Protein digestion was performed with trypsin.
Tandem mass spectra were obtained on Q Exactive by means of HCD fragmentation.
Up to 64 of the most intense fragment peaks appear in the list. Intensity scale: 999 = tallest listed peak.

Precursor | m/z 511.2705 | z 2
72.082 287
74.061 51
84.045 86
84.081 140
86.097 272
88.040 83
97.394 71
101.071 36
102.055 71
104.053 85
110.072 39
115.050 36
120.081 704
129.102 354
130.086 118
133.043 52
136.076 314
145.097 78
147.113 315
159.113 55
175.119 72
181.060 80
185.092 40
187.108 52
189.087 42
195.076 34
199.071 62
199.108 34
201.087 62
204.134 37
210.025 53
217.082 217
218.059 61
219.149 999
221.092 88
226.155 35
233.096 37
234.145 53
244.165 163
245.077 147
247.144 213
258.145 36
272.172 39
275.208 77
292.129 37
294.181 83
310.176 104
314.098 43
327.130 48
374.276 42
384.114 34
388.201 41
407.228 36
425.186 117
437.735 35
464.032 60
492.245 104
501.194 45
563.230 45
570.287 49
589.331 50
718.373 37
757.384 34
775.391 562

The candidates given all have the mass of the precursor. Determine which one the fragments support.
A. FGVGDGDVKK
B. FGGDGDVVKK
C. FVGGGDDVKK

FVGGGDDVKK, listed as C. Matching b and y ions: 5 for A, 4 for B and 8 for C.

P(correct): 0.99
Peak identities: 72.082 immonium V, 84.081 immonium K-NH3, 88.040 immonium D, 115.050 int GG, 120.081 immonium F, 129.102 y1-H2O, 130.086 y1-NH3, 147.113 y1, 219.149 a2, 247.144 b2, 275.208 y2, 374.276 y3, 388.201 y8²⁺, 437.735 y9²⁺, 718.373 y7, 757.384 y8-H2O, 775.391 y8